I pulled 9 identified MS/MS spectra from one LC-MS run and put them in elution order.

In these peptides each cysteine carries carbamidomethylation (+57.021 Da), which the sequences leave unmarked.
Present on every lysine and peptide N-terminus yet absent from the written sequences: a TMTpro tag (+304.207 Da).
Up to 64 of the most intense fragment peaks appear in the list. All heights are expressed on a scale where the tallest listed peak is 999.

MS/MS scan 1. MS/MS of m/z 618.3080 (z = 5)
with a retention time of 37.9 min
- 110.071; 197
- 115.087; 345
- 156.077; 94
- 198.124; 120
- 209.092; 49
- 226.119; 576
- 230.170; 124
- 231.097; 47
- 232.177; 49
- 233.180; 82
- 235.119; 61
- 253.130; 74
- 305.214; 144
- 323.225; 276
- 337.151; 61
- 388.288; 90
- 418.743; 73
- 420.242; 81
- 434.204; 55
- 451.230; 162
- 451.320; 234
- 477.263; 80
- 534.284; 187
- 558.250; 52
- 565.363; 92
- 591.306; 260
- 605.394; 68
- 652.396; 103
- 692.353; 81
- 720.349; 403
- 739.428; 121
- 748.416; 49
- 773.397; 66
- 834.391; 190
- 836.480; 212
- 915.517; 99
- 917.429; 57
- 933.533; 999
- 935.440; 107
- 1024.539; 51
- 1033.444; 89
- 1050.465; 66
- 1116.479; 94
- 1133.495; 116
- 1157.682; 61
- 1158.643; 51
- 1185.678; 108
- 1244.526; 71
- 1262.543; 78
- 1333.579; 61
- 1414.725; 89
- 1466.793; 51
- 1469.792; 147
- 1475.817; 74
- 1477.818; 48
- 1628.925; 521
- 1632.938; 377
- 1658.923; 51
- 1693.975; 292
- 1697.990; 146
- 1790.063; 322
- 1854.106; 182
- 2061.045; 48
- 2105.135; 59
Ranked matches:
1) DGGGENTDTEAQPQPQPQPPSSNK	99%
Modifications: only the fixed ones
Elemental formula: C116[13C]14H205N33[15N]4O49
Fragment annotation:
mz,ion
933.533,y6
720.349,b5
591.306,b4
451.320,y1
836.480,y5
834.391,b6
534.284,b3
451.230,int(QPQP)
305.214,cleaved tag
739.428,y4
1133.495,b9-18
935.440,b7
652.396,y3
915.517,y6-18
565.363,y2
1033.444,b8-17
692.353,a5
420.242,b1
477.263,b2
1262.543,b10-18
418.743,y5^2
1050.465,b8
1333.579,b11-18
917.429,b7-18
1158.643,y8

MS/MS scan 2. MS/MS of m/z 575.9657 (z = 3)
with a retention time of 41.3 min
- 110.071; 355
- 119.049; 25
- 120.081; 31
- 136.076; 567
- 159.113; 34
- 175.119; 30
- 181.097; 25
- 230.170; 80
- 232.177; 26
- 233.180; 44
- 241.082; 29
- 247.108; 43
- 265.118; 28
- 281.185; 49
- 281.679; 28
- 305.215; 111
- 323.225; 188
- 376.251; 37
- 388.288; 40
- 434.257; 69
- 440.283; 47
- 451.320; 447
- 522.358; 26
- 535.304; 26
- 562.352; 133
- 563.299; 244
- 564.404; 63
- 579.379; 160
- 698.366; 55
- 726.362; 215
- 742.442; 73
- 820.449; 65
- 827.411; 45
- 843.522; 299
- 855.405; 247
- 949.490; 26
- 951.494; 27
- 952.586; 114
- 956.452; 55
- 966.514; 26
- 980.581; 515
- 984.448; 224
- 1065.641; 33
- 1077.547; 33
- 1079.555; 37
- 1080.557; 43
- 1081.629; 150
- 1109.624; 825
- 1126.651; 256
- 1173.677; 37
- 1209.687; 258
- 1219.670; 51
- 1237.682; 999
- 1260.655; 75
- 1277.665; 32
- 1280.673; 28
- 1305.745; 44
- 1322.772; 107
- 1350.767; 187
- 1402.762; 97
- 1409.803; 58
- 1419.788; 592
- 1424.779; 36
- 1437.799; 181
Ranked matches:
1) EEYEEYQK	99%
Modifications: only the fixed ones
Elemental formula: C65[13C]14H118N12[15N]4O26
Fragment annotation:
mz,ion
136.076,imm. Y
451.320,y1
855.405,b4
563.299,b2
984.448,b5
726.362,b3
579.379,y2
562.352,y2-17
305.215,cleaved tag
742.442,y3
434.257,b1
956.452,a5
698.366,a3
827.411,a4
281.679,y2-17^2
535.304,a2

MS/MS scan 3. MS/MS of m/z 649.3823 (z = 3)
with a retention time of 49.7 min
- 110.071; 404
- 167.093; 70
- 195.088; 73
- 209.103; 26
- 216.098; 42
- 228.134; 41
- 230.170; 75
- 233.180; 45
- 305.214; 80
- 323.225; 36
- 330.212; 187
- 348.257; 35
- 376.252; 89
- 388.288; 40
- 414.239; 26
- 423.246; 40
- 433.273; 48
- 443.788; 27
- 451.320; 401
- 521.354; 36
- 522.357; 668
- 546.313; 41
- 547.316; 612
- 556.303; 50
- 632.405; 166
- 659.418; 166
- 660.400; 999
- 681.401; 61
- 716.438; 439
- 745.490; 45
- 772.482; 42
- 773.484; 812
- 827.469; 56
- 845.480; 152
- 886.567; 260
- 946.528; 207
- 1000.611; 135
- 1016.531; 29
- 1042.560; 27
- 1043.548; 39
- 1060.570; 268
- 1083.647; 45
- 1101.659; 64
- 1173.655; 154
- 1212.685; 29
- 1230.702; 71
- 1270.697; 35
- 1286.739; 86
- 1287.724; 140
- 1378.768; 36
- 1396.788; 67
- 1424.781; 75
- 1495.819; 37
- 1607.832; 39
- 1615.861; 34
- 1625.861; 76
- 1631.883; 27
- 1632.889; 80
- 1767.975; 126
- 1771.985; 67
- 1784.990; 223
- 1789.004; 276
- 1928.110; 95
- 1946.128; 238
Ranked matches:
1) AGNILLNTEGHAK	99%
Modifications: only the fixed ones
Elemental formula: C73[13C]14H146N20[15N]4O25
Fragment annotation:
mz,ion
660.400,b4
773.484,b5
522.357,y2
547.316,b3
716.438,y4
110.071,imm. H
451.320,y1
1060.570,y7
886.567,b6
1946.128,prec
946.528,y6
330.212,y3^2
659.418,y3
632.405,a4
1173.655,y8
845.480,y5
1287.724,b10
1000.611,b7
376.252,b1
1286.739,y9
305.214,cleaved tag
1424.781,b11
195.088,int(GH)
1230.702,b9
167.093,int(GH-28)
1396.788,a11
1101.659,b8
827.469,y5-18
433.273,b2
1083.647,b8-18
745.490,a5
216.098,int(NT)
228.134,int(NI)
423.246,y5^2
1043.548,y7-17
1495.819,b12
348.257,a1
1270.697,b10-17
1212.685,b9-18
1042.560,y7-18
414.239,y5-18^2
209.103,int(HA)

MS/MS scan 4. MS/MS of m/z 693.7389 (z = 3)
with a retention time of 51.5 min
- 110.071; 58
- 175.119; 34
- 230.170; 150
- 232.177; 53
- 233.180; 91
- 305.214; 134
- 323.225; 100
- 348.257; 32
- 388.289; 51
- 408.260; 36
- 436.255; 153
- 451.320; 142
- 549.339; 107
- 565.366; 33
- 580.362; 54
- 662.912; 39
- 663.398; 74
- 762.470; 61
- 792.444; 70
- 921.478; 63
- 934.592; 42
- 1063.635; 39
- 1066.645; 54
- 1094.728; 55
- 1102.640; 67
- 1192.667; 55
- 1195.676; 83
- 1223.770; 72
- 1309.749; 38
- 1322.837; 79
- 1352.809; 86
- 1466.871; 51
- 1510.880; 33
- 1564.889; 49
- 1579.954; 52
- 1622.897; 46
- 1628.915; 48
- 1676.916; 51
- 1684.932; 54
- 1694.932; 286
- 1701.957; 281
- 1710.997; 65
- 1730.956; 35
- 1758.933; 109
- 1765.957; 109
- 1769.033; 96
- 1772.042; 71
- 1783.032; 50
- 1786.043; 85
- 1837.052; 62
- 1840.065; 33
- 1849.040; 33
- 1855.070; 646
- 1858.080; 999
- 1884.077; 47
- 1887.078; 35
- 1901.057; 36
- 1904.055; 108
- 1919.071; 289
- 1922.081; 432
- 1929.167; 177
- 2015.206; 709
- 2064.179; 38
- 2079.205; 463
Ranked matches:
1) MILKEEM[Oxidation]EK	90%
Modifications: oxidation on M7
Elemental formula: C73[13C]21H162N14[15N]6O26S2
Fragment annotation:
mz,ion
2079.205,prec
436.255,b1
451.320,y1
305.214,cleaved tag
549.339,b2
1352.809,b6
663.398,y3-64
1223.770,b5
792.444,y4-64
921.478,y5-64
1094.728,b4
580.362,y2
1579.954,y8-64
1466.871,y7-64
1564.889,b8-64
408.260,a1

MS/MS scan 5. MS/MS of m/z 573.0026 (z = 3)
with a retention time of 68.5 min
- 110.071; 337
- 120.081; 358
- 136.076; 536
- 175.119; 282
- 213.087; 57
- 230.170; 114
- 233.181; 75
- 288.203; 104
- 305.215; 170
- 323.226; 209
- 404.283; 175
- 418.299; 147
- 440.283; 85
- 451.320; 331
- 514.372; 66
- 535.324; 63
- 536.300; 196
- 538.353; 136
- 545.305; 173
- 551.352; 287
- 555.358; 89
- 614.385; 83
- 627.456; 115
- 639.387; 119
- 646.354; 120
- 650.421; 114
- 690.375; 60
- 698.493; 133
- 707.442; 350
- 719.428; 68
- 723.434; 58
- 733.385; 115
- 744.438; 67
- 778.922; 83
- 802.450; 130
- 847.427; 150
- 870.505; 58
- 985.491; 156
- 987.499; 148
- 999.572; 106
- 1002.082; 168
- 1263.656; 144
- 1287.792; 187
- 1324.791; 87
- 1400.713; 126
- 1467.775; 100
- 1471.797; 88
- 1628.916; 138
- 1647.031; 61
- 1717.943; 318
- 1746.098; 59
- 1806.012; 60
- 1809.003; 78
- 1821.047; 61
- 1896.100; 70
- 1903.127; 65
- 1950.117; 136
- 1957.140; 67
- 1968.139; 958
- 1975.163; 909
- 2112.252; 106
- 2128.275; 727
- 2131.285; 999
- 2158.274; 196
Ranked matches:
1) SGSPGSNQALLLLR	90%
Modifications: only the fixed ones
Elemental formula: C68[13C]7H130N20[15N]2O23
Fragment annotation:
mz,ion
175.119,y1
536.300,b3
305.215,cleaved tag
698.493,y6
627.456,y5
288.203,y2
514.372,y4
690.375,b5

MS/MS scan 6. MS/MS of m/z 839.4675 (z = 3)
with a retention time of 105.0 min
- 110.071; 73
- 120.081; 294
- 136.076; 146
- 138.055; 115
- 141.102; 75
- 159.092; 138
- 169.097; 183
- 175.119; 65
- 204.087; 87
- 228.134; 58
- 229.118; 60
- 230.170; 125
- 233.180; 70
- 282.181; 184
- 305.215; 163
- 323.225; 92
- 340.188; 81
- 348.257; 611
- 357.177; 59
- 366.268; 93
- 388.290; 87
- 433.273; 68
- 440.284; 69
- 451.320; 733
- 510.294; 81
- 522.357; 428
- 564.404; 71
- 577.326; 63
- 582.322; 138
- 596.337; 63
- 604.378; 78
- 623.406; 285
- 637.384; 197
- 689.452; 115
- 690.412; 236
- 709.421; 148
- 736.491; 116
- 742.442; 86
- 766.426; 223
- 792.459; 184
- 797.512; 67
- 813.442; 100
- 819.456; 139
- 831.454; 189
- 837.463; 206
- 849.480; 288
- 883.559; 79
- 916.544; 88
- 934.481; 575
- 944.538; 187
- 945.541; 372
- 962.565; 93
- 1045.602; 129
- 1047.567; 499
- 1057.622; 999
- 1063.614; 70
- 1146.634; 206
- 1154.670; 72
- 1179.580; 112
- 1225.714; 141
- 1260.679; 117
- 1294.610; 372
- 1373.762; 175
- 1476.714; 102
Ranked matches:
1) QSGIEDLVNIEMFLTAK	99%
Modifications: only the fixed ones
Elemental formula: C100[13C]14H188N22[15N]4O34S
Fragment annotation:
mz,ion
451.320,y1
934.481,b6
1047.567,b7
522.357,y2
120.081,imm. F
849.480,y12^2
623.406,y3
690.412,b4
1146.634,b8
1373.762,b10
305.215,cleaved tag
819.456,b5
1260.679,b9
736.491,y4
883.559,y5
433.273,b1
577.326,b3
357.177,int(NIE)

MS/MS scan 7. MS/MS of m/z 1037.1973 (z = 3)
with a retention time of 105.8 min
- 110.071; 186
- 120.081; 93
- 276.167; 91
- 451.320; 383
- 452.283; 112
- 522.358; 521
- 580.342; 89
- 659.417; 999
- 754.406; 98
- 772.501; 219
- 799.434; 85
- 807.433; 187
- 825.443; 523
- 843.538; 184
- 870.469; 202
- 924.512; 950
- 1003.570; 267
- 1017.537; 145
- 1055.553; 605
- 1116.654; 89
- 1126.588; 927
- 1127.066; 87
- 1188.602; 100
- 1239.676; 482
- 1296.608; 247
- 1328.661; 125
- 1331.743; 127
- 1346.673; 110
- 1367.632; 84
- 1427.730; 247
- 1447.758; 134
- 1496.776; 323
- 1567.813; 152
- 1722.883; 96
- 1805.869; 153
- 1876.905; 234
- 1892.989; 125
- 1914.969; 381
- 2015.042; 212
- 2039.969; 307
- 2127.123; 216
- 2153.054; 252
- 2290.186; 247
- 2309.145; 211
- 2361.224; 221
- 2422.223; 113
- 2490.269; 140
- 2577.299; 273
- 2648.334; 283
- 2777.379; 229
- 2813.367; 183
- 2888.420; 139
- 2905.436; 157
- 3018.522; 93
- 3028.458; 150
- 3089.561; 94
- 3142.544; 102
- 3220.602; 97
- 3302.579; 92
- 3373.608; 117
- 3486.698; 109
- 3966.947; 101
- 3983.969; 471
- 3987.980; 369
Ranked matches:
1) FSPYAFNGGTVLAIAGEDFSIVASDTR	90%
Modifications: only the fixed ones
Elemental formula: C135[13C]7H214N32[15N]2O44
Fragment annotation:
mz,ion
1427.730,b11-18
1296.608,y12
870.469,b5
1017.537,b6
1328.661,b10-18
452.283,b1
1346.673,b10
1188.602,b8
120.081,imm. F
276.167,y2
799.434,b4

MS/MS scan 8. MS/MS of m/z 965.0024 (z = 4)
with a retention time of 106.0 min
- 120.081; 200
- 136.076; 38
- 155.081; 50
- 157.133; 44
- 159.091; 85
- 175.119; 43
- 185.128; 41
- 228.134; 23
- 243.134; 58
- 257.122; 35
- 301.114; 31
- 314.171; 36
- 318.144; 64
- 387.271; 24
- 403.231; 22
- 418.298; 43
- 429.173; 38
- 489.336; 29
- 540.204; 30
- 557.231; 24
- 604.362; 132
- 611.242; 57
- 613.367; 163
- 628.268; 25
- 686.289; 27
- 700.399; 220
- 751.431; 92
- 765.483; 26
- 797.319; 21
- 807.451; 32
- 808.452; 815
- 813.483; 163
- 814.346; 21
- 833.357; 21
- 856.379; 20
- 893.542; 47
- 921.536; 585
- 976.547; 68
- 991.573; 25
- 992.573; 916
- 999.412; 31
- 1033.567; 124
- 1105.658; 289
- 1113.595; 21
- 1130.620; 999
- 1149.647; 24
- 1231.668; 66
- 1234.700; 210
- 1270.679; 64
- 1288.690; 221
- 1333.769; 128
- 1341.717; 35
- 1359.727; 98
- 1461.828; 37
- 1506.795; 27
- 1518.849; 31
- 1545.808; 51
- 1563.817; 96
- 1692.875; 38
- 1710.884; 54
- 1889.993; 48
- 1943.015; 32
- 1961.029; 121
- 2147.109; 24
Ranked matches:
1) LADFGLAIEVQGDQQAWFGFAGTPGYLSPEVLR	99%
Modifications: only the fixed ones
Elemental formula: C173[13C]7H267N41[15N]2O51
Fragment annotation:
mz,ion
1130.620,y10
992.573,b7
808.452,b5
921.536,b6
1105.658,b8
1288.690,y12
700.399,y6
1234.700,b9
120.081,imm. F
613.367,y5
813.483,y7
604.362,b3
1333.769,b10
1033.567,y9
1961.029,b16
1359.727,y13
1563.817,y15
751.431,b4
159.091,imm. W
976.547,y8
1231.668,y11
318.144,int(PGY)
1270.679,y12-18
243.134,int(IE)
1710.884,y16
1545.808,y15-18
155.081,int(PG)
1889.993,b15
893.542,a6
157.133,int(LA-28)
418.298,b1
175.119,y1
185.128,int(LA)
429.173,int(QGDQ)
136.076,imm. Y
1692.875,y16-18
1461.828,b11
314.171,int(AIE)
1341.717,y13-18
257.122,int(QQ)
1943.015,b16-18
1518.849,b12
301.114,int(QGD)
489.336,b2
1506.795,y14
387.271,y3
2147.109,b17
228.134,int(VQ)
1113.595,y10-17

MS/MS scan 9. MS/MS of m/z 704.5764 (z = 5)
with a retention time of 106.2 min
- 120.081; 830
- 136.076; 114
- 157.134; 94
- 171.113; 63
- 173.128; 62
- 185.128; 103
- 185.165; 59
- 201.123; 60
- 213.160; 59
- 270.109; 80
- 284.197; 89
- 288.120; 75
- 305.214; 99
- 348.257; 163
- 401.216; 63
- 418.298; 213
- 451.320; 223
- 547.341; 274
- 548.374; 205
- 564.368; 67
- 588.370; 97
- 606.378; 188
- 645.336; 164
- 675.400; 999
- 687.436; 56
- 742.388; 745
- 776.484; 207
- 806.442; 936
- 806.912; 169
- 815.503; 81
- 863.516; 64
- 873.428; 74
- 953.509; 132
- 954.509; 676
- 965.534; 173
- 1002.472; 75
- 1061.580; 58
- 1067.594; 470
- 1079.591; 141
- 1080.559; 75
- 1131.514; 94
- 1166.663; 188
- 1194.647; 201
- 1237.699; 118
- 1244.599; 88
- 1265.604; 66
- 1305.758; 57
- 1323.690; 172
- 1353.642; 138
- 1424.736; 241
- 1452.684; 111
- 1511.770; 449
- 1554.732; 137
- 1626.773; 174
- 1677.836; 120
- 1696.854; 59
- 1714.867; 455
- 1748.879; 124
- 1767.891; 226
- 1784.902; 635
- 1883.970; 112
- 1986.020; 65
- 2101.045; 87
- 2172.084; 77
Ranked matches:
1) LEQMFLVALADTVATTSTELDENRDK	90%
Modifications: only the fixed ones
Elemental formula: C140[13C]14H254N34[15N]4O52S
Fragment annotation:
mz,ion
675.400,b3
806.442,b4
120.081,imm. F
547.341,b2
451.320,y1
418.298,b1
965.534,y5
953.509,b5
305.214,cleaved tag
284.197,int(LVA)
270.109,int(ADT-18)
1080.559,y6
288.120,int(ADT)

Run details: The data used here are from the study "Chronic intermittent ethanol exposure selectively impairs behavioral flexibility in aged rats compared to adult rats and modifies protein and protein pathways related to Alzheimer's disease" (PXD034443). Species: Rattus norvegicus. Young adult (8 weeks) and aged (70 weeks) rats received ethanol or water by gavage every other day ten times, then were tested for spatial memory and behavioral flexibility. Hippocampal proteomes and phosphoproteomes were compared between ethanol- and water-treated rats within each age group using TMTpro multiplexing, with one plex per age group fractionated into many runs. The sample: material: hippocampus; time: aged (70 weeks old at start); tmt mix: ethanol gavage and water gavage rats; fraction: 9. Digestion protease: trypsin. The experiment used Q Exactive HF as its mass spectrometer.